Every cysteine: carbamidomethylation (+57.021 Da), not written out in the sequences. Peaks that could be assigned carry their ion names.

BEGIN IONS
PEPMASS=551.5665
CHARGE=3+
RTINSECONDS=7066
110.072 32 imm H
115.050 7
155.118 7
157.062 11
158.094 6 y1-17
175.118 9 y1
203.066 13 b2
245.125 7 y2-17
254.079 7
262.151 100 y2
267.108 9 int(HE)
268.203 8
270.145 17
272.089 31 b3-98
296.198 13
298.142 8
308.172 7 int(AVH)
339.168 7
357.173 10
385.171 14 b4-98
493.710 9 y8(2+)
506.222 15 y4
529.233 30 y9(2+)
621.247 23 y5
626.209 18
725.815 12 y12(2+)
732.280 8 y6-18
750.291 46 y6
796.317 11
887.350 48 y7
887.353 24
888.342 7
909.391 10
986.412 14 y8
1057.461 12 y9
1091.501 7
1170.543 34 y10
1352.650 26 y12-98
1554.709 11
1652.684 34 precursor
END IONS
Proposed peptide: SDS(ph)LLAVHEDEDSR
P(correct): 99%
PTMs: phosphorylation on S3
Chemical formula: C63H102N19O31P
Monoisotopic mass: 1651.6727 Da
Intensity explained: 75%
Bond coverage: 10 of 13
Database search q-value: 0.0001
Measured neutral mass: 1651.678 Da

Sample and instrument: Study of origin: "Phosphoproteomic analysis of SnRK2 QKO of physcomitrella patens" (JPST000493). Sample conditions: organism: Physcomitrella patens. Protein cleavage by trypsin. Mass spectrometer used: TripleTOF 5600.